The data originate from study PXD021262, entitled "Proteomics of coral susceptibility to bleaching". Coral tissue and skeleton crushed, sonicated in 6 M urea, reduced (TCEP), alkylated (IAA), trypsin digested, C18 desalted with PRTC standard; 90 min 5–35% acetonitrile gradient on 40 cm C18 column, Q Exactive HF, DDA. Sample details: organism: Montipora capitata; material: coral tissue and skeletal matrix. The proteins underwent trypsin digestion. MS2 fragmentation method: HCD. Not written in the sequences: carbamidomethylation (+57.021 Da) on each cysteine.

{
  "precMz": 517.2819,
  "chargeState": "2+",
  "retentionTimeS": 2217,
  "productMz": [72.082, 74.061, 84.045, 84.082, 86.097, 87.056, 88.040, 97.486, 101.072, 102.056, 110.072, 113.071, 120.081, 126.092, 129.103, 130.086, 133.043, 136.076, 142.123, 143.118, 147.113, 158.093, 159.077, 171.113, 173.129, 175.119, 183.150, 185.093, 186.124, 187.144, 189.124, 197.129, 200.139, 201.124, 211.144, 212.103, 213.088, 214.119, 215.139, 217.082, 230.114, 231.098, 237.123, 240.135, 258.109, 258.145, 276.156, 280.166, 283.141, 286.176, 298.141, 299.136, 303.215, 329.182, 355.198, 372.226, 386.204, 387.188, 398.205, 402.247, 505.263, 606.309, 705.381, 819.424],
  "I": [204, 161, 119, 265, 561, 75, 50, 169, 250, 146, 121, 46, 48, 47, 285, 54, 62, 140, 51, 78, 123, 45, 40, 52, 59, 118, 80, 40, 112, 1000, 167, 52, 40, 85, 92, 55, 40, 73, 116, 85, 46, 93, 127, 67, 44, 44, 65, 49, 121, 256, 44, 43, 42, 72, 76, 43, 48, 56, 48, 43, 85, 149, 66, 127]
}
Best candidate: TINVTTQEK (0.99)
Molecular formula: C43H76N12O17 | Monoisotopic mass: 1032.5451 Da | Share of listed intensity explained: 63% | Observed mass: 1032.549 Da
Marked peaks:
mz,ion
72.082,Imm-V
74.061,a1
84.045,Imm-E-H2O
84.082,Imm-K-NH3
86.097,Imm-L/I
87.056,Imm-N
101.072,Imm-Q
102.056,Imm-E
129.103,y1-H2O
130.086,y1-NH3
147.113,y1
173.129,int(VT-CO)
186.124,int(NV-CO)
187.144,a2
197.129,b2-H2O
201.124,int(VT)
212.103,int(TQ-H2O)
214.119,int(NV)
215.139,b2
230.114,int(TQ)
258.109,int(QE)
258.145,y2-H2O
276.156,y2
329.182,b3
386.204,y3-H2O
387.188,y3-NH3
505.263,y4
606.309,y5
705.381,y6
819.424,y7